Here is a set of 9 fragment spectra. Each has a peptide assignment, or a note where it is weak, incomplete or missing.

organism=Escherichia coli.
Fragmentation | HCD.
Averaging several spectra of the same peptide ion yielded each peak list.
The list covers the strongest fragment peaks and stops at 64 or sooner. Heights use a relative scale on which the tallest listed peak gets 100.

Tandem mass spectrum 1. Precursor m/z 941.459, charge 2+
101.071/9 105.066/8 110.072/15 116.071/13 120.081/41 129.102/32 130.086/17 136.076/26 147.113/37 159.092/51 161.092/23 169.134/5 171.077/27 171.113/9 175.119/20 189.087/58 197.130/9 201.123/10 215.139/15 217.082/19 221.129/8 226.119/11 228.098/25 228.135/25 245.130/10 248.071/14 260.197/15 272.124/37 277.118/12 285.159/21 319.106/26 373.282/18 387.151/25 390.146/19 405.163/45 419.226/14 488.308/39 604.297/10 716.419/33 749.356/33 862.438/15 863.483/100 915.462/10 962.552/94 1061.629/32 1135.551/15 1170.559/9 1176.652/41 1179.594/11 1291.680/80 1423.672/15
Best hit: STTDWDDVVFEVDLLK
Conf.: very high
Not ruled out: none close
Assigned peaks:
101.071/9 [unknown] 105.066/8 [unknown] 110.072/15 [unknown] 116.071/13 [unknown] 120.081/41 [imm(F)] 129.102/32 [y1-18] 130.086/17 [y1-17] 136.076/26 [unknown] 147.113/37 [y1] 159.092/51 [imm(W)] 161.092/23 [a2] 169.134/5 [unknown] 171.077/27 [b2-18] 171.113/9 [unknown] 175.119/20 [unknown] 189.087/58 [b2] 197.130/9 [unknown] 201.123/10 [unknown] 215.139/15 [unknown] 217.082/19 [internal-TD] 221.129/8 [unknown] 226.119/11 [unknown] 228.098/25 [unknown] 228.135/25 [unknown] 245.130/10 [unknown] 248.071/14 [unknown] 260.197/15 [y2] 272.124/37 [b3-18] 277.118/12 [internal-FE] 285.159/21 [unknown] 319.106/26 [unknown] 373.282/18 [y3] 387.151/25 [b4-18] 390.146/19 [unknown] 405.163/45 [b4] 419.226/14 [unknown] 488.308/39 [y4] 604.297/10 [unknown] 716.419/33 [y6] 749.356/33 [unknown] 862.438/15 [unknown] 863.483/100 [y7] 915.462/10 [unknown] 962.552/94 [y8] 1061.629/32 [y9] 1135.551/15 [unknown] 1170.559/9 [unknown] 1176.652/41 [y10] 1179.594/11 [unknown] 1291.680/80 [y11] 1423.672/15 [unknown]

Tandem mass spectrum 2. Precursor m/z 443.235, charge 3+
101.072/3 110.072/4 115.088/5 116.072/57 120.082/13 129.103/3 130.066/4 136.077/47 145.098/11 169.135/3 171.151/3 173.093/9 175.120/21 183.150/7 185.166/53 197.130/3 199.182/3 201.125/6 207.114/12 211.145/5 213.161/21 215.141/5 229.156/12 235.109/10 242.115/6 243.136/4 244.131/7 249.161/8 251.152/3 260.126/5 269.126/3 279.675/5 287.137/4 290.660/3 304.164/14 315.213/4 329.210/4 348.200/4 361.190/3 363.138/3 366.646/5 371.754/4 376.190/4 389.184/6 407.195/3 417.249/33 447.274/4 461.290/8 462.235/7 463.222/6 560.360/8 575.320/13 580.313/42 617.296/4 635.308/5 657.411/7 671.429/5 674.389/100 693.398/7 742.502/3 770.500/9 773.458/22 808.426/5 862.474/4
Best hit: TASFLDIYIER
Conf.: very high
Not ruled out: none close
Assigned peaks:
101.072/3 [unknown] 110.072/4 [unknown] 115.088/5 [unknown] 116.072/57 [unknown] 120.082/13 [imm(F)] 129.103/3 [unknown] 130.066/4 [unknown] 136.077/47 [imm(Y)] 145.098/11 [a2] 169.135/3 [unknown] 171.151/3 [unknown] 173.093/9 [b2] 175.120/21 [y1] 183.150/7 [unknown] 185.166/53 [unknown] 197.130/3 [unknown] 199.182/3 [unknown] 201.125/6 [unknown] 207.114/12 [unknown] 211.145/5 [unknown] 213.161/21 [unknown] 215.141/5 [unknown] 229.156/12 [unknown] 235.109/10 [unknown] 242.115/6 [b3-18] 243.136/4 [unknown] 244.131/7 [unknown] 249.161/8 [unknown] 251.152/3 [unknown] 260.126/5 [b3] 269.126/3 [unknown] 279.675/5 [unknown] 287.137/4 [y2-17] 290.660/3 [y4^2] 304.164/14 [y2] 315.213/4 [unknown] 329.210/4 [unknown] 348.200/4 [internal-SFL] 361.190/3 [unknown] 363.138/3 [unknown] 366.646/5 [unknown] 371.754/4 [unknown] 376.190/4 [internal-FLD] 389.184/6 [b4-18] 407.195/3 [b4] 417.249/33 [y3] 447.274/4 [unknown] 461.290/8 [unknown] 462.235/7 [unknown] 463.222/6 [internal-SFLD] 560.360/8 [unknown] 575.320/13 [unknown] 580.313/42 [y4] 617.296/4 [b6-18] 635.308/5 [b6] 657.411/7 [unknown] 671.429/5 [unknown] 674.389/100 [unknown] 693.398/7 [y5] 742.502/3 [unknown] 770.500/9 [unknown] 773.458/22 [unknown] 808.426/5 [y6] 862.474/4 [unknown]

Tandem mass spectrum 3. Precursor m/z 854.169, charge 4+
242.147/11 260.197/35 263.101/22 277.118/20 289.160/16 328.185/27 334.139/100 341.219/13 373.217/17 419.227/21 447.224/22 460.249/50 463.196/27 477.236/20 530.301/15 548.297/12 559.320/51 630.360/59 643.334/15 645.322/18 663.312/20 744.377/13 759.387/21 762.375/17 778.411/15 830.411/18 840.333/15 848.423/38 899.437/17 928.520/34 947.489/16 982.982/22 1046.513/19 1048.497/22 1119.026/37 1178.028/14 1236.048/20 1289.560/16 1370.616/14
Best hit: TVFEWVTNSLGSQGTVC[+57.0215]AGGRYDGLVEQLGGR
Conf.: high
Not ruled out: none close
Assigned peaks:
242.147/11 [unknown] 260.197/35 [unknown] 263.101/22 [unknown] 277.118/20 [unknown] 289.160/16 [y3] 328.185/27 [unknown] 334.139/100 [unknown] 341.219/13 [unknown] 373.217/17 [unknown] 419.227/21 [unknown] 447.224/22 [unknown] 460.249/50 [unknown] 463.196/27 [internal-FEW] 477.236/20 [b4] 530.301/15 [y5] 548.297/12 [unknown] 559.320/51 [unknown] 630.360/59 [unknown] 643.334/15 [unknown] 645.322/18 [unknown] 663.312/20 [b5] 744.377/13 [b6-18] 759.387/21 [unknown] 762.375/17 [b6] 778.411/15 [unknown] 830.411/18 [unknown] 840.333/15 [unknown] 848.423/38 [unknown] 899.437/17 [unknown] 928.520/34 [y9] 947.489/16 [unknown] 982.982/22 [y19^2] 1046.513/19 [unknown] 1048.497/22 [unknown] 1119.026/37 [y22^2] 1178.028/14 [unknown] 1236.048/20 [unknown] 1289.560/16 [unknown] 1370.616/14 [unknown]

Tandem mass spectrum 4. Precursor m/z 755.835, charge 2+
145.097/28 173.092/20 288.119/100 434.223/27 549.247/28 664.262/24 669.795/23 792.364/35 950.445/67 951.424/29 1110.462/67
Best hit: TADLC[+57.0215]SAKDDC[+57.0215]VR
Conf.: very high
Not ruled out: none close
Assigned peaks:
145.097/28 [a2] 173.092/20 [b2] 288.119/100 [b3] 434.223/27 [y3] 549.247/28 [y4] 664.262/24 [y5] 669.795/23 [y11^2] 792.364/35 [y6] 950.445/67 [y8] 951.424/29 [unknown] 1110.462/67 [y9]

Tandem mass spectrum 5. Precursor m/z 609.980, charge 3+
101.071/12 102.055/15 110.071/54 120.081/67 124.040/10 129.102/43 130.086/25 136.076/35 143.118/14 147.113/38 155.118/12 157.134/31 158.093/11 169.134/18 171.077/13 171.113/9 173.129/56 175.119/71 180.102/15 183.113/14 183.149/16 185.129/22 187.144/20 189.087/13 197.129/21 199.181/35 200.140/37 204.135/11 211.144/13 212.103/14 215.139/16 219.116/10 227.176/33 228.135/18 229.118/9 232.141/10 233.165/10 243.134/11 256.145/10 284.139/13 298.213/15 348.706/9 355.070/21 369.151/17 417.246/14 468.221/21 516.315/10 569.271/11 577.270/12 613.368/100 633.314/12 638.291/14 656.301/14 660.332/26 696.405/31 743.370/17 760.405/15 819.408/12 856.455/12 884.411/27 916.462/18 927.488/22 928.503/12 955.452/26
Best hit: SSHGVTSIDAIM[+15.9949]PVLER
Conf.: very high
Not ruled out: none close
Assigned peaks:
101.071/12 [unknown] 102.055/15 [imm(E)] 110.071/54 [imm(H)] 120.081/67 [unknown] 124.040/10 [unknown] 129.102/43 [unknown] 130.086/25 [unknown] 136.076/35 [unknown] 143.118/14 [unknown] 147.113/38 [unknown] 155.118/12 [unknown] 157.134/31 [unknown] 158.093/11 [y1-17] 169.134/18 [unknown] 171.077/13 [unknown] 171.113/9 [unknown] 173.129/56 [unknown] 175.119/71 [y1] 180.102/15 [unknown] 183.113/14 [unknown] 183.149/16 [unknown] 185.129/22 [unknown] 187.144/20 [unknown] 189.087/13 [unknown] 197.129/21 [unknown] 199.181/35 [unknown] 200.140/37 [unknown] 204.135/11 [unknown] 211.144/13 [unknown] 212.103/14 [unknown] 215.139/16 [unknown] 219.116/10 [unknown] 227.176/33 [unknown] 228.135/18 [unknown] 229.118/9 [unknown] 232.141/10 [unknown] 233.165/10 [unknown] 243.134/11 [unknown] 256.145/10 [unknown] 284.139/13 [a3] 298.213/15 [unknown] 348.706/9 [unknown] 355.070/21 [unknown] 369.151/17 [b4] 417.246/14 [y3] 468.221/21 [b5] 516.315/10 [y4] 569.271/11 [b6] 577.270/12 [unknown] 613.368/100 [y5] 633.314/12 [unknown] 638.291/14 [b7-18] 656.301/14 [b7] 660.332/26 [unknown] 696.405/31 [y6-64] 743.370/17 [y6-17] 760.405/15 [y6] 819.408/12 [unknown] 856.455/12 [y7-17] 884.411/27 [b9] 916.462/18 [unknown] 927.488/22 [unknown] 928.503/12 [unknown] 955.452/26 [b10]

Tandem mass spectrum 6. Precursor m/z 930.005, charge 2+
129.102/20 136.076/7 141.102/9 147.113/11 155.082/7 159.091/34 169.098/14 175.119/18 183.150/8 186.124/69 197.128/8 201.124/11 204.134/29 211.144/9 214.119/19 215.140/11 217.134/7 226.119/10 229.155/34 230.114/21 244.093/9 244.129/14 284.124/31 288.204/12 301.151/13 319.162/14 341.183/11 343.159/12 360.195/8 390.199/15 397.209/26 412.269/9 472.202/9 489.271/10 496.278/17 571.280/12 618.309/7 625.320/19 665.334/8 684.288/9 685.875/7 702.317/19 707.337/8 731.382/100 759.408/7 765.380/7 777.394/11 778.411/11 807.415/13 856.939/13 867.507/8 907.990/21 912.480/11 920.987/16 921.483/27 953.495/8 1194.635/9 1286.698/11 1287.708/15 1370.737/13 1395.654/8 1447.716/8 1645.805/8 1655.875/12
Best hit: TPGRTQLINLFEVADGK
Conf.: very high
Not ruled out: none close
Assigned peaks:
129.102/20 [y1-18] 136.076/7 [unknown] 141.102/9 [unknown] 147.113/11 [y1] 155.082/7 [unknown] 159.091/34 [unknown] 169.098/14 [unknown] 175.119/18 [unknown] 183.150/8 [unknown] 186.124/69 [y2-18] 197.128/8 [unknown] 201.124/11 [unknown] 204.134/29 [y2] 211.144/9 [unknown] 214.119/19 [unknown] 215.140/11 [unknown] 217.134/7 [unknown] 226.119/10 [unknown] 229.155/34 [unknown] 230.114/21 [unknown] 244.093/9 [internal-ADG] 244.129/14 [unknown] 284.124/31 [unknown] 288.204/12 [unknown] 301.151/13 [y3-18] 319.162/14 [y3] 341.183/11 [unknown] 343.159/12 [internal-VADG] 360.195/8 [unknown] 390.199/15 [y4] 397.209/26 [unknown] 412.269/9 [unknown] 472.202/9 [unknown] 489.271/10 [y5] 496.278/17 [unknown] 571.280/12 [unknown] 618.309/7 [y6] 625.320/19 [unknown] 665.334/8 [unknown] 684.288/9 [unknown] 685.875/7 [b12^2] 702.317/19 [unknown] 707.337/8 [unknown] 731.382/100 [unknown] 759.408/7 [unknown] 765.380/7 [y7] 777.394/11 [unknown] 778.411/11 [unknown] 807.415/13 [unknown] 856.939/13 [unknown] 867.507/8 [b8] 907.990/21 [unknown] 912.480/11 [unknown] 920.987/16 [unknown] 921.483/27 [precursor-17^2] 953.495/8 [unknown] 1194.635/9 [unknown] 1286.698/11 [unknown] 1287.708/15 [unknown] 1370.737/13 [b12] 1395.654/8 [unknown] 1447.716/8 [unknown] 1645.805/8 [unknown] 1655.875/12 [b15]

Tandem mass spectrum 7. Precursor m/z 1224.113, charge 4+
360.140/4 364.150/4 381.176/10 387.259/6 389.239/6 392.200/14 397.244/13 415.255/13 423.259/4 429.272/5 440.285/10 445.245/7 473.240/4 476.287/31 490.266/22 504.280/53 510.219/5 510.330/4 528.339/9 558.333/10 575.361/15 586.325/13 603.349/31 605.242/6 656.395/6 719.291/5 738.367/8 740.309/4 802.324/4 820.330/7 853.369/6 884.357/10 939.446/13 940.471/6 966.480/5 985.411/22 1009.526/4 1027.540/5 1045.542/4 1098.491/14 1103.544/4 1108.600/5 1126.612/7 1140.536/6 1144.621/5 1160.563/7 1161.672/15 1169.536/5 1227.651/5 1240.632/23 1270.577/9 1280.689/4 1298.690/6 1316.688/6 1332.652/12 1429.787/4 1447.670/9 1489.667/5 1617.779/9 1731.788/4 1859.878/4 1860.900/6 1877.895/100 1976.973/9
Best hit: TVLGMNLAHGGHLTHGSPVN[+0.9840]FSGKLYNIVPYGIDATGHIDYADLEK
Conf.: low
Not ruled out: TVLGMN[+0.9840]LAHGGHLTHGSPVNFSGKLYNIVPYGIDATGHIDYADLEK [very low]; TVLGMNLAHGGHLTHGSPVNFSGKLYN[+0.9840]IVPYGIDATGHIDYADLEK [very low]
Positional isomers that this scan does not fully resolve.
Assigned peaks, taking the likeliest candidate:
360.140/4 [unknown] 364.150/4 [unknown] 381.176/10 [unknown] 387.259/6 [unknown] 389.239/6 [y3] 392.200/14 [unknown] 397.244/13 [unknown] 415.255/13 [unknown] 423.259/4 [unknown] 429.272/5 [unknown] 440.285/10 [unknown] 445.245/7 [unknown] 473.240/4 [unknown] 476.287/31 [unknown] 490.266/22 [internal-YNIV] 504.280/53 [y4] 510.219/5 [unknown] 510.330/4 [unknown] 528.339/9 [unknown] 558.333/10 [unknown] 575.361/15 [unknown] 586.325/13 [unknown] 603.349/31 [unknown] 605.242/6 [unknown] 656.395/6 [unknown] 719.291/5 [unknown] 738.367/8 [y6] 740.309/4 [unknown] 802.324/4 [unknown] 820.330/7 [unknown] 853.369/6 [y7] 884.357/10 [unknown] 939.446/13 [y17^2] 940.471/6 [b19^2] 966.480/5 [y8] 985.411/22 [unknown] 1009.526/4 [unknown] 1027.540/5 [unknown] 1045.542/4 [y19^2] 1098.491/14 [unknown] 1103.544/4 [y9] 1108.600/5 [unknown] 1126.612/7 [unknown] 1140.536/6 [unknown] 1144.621/5 [unknown] 1160.563/7 [y10] 1161.672/15 [unknown] 1169.536/5 [unknown] 1227.651/5 [unknown] 1240.632/23 [y22^2] 1270.577/9 [unknown] 1280.689/4 [unknown] 1298.690/6 [unknown] 1316.688/6 [unknown] 1332.652/12 [y12] 1429.787/4 [unknown] 1447.670/9 [y13] 1489.667/5 [unknown] 1617.779/9 [y15] 1731.788/4 [unknown] 1859.878/4 [y17-18] 1860.900/6 [y17-17] 1877.895/100 [y17] 1976.973/9 [y18]

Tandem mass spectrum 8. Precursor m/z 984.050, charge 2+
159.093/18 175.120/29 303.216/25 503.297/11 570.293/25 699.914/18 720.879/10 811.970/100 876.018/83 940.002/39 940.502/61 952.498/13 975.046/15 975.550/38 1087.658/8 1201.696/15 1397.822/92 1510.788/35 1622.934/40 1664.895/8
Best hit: TDKPQPVNTLLKEAEKR
Conf.: very high
Not ruled out: none close
Assigned peaks:
159.093/18 [unknown] 175.120/29 [y1] 303.216/25 [y2] 503.297/11 [y4] 570.293/25 [b5] 699.914/18 [unknown] 720.879/10 [unknown] 811.970/100 [y14^2] 876.018/83 [y15^2] 940.002/39 [unknown] 940.502/61 [unknown] 952.498/13 [unknown] 975.046/15 [precursor-18^2] 975.550/38 [precursor-17^2] 1087.658/8 [y9] 1201.696/15 [y10] 1397.822/92 [y12] 1510.788/35 [unknown] 1622.934/40 [y14] 1664.895/8 [b15]

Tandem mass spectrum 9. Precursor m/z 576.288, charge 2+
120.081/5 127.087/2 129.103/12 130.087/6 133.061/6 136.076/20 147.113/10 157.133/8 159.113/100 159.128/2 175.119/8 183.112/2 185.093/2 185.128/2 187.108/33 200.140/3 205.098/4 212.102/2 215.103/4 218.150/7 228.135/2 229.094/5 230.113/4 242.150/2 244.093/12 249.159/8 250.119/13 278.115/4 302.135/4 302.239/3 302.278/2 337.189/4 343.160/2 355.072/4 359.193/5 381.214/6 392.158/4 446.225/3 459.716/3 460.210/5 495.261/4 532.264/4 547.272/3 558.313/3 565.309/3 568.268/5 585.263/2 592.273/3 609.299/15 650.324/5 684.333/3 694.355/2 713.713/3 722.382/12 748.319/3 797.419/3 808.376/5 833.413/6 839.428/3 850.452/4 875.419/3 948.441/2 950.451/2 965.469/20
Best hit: SVDQINNYAK
Conf.: very high
Not ruled out: none close
Assigned peaks:
120.081/5 [unknown] 127.087/2 [unknown] 129.103/12 [y1-18] 130.087/6 [y1-17] 133.061/6 [unknown] 136.076/20 [imm(Y)] 147.113/10 [y1] 157.133/8 [unknown] 159.113/100 [a2] 159.128/2 [unknown] 175.119/8 [unknown] 183.112/2 [unknown] 185.093/2 [unknown] 185.128/2 [unknown] 187.108/33 [b2] 200.140/3 [y2-18] 205.098/4 [unknown] 212.102/2 [unknown] 215.103/4 [internal-VD] 218.150/7 [y2] 228.135/2 [internal-IN] 229.094/5 [internal-NN] 230.113/4 [unknown] 242.150/2 [internal-QI] 244.093/12 [internal-DQ] 249.159/8 [unknown] 250.119/13 [internal-NY-28] 278.115/4 [internal-NY] 302.135/4 [b3] 302.239/3 [unknown] 302.278/2 [unknown] 337.189/4 [unknown] 343.160/2 [internal-VDQ] 355.072/4 [unknown] 359.193/5 [unknown] 381.214/6 [y3] 392.158/4 [internal-NNY] 446.225/3 [unknown] 459.716/3 [unknown] 460.210/5 [unknown] 495.261/4 [y4] 532.264/4 [unknown] 547.272/3 [unknown] 558.313/3 [unknown] 565.309/3 [unknown] 568.268/5 [unknown] 585.263/2 [unknown] 592.273/3 [y5-17] 609.299/15 [y5] 650.324/5 [unknown] 684.333/3 [unknown] 694.355/2 [unknown] 713.713/3 [unknown] 722.382/12 [y6] 748.319/3 [unknown] 797.419/3 [unknown] 808.376/5 [unknown] 833.413/6 [y7-17] 839.428/3 [unknown] 850.452/4 [unknown] 875.419/3 [unknown] 948.441/2 [y8-17] 950.451/2 [unknown] 965.469/20 [y8]